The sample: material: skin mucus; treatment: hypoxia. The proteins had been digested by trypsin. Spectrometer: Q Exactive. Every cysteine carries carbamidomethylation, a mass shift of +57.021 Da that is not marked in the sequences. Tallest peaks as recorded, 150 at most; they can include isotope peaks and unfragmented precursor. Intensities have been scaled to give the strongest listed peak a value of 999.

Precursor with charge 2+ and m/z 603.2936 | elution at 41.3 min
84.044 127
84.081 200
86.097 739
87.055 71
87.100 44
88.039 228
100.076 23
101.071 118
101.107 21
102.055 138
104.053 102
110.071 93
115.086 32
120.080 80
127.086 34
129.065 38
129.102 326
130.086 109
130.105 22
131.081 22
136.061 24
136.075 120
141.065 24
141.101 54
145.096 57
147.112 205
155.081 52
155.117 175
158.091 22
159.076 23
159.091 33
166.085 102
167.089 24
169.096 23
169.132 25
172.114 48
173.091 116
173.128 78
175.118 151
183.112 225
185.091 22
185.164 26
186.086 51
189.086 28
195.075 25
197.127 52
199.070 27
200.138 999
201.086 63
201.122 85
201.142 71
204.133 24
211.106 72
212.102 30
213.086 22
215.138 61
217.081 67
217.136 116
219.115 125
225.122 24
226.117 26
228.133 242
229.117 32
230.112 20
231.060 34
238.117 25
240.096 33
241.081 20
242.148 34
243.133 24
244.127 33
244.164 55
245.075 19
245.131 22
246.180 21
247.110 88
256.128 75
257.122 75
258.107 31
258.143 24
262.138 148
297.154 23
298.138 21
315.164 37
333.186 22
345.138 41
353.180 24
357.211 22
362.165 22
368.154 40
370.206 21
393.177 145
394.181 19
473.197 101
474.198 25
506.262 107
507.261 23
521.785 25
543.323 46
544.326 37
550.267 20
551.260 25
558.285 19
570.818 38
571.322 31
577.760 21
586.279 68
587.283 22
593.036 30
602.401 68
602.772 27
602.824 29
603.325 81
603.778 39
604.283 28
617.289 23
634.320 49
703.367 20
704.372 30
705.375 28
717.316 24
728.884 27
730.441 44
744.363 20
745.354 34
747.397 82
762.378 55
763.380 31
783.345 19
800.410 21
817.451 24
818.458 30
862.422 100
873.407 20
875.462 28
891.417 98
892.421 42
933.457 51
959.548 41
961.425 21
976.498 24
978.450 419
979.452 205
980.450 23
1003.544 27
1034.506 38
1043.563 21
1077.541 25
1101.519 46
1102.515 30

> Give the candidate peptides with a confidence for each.
NLSEQQIMDK
Estimated probability: 99%

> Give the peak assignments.
a2 = 200.138, imm(L/I) = 86.097, y8 = 978.450, y1-H2O = 129.102, b2 = 228.133, imm(D) = 88.039, LS-H2O internal = 183.112, y1 = 147.112, y8 M+1 = 979.452, imm(K-NH3) = 84.081, y2 = 262.138, y3 = 393.177, imm(E) = 102.055, imm(E-H2O) = 84.044, imm(Q) = 101.071, IM-CO internal = 217.136, y1-NH3 = 130.086, y4 = 506.262, imm(M) = 104.053, SEQQ internal = 473.197, y7 = 891.417, LS internal = 201.122, LS-CO internal = 173.128, QQ internal = 257.122, b2-NH3 = 211.106, a1 = 87.055, a2 M+1 = 201.142, SE internal = 217.081, y6 = 762.378, y5 = 634.320, imm(L/I) M+1 = 87.100, y7 M+1 = 892.421, SEQ internal = 345.138, b3 = 315.164, QI internal = 242.148, y6-NH3 = 745.354, y2-H2O = 244.127, EQ-H2O internal = 240.096, EQ internal = 258.107, y6 M+1 = 763.380, SE-CO internal = 189.086, SE-H2O internal = 199.070, SEQQ internal M+1 = 474.198, b3-H2O = 297.154, y4 M+1 = 507.261, y5-NH3 = 617.289, y8 M+2 = 980.450, y1-H2O M+1 = 130.105, IM internal = 245.131, QQI internal = 370.206, b3-NH3 = 298.138, imm(K) = 101.107, y8-NH3 = 961.425, EQ-CO internal = 230.112, y6-H2O = 744.363, y7-H2O = 873.407, y3 M+1 = 394.181

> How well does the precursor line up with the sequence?
The expected m/z is 603.2952, making the error -2.6 ppm.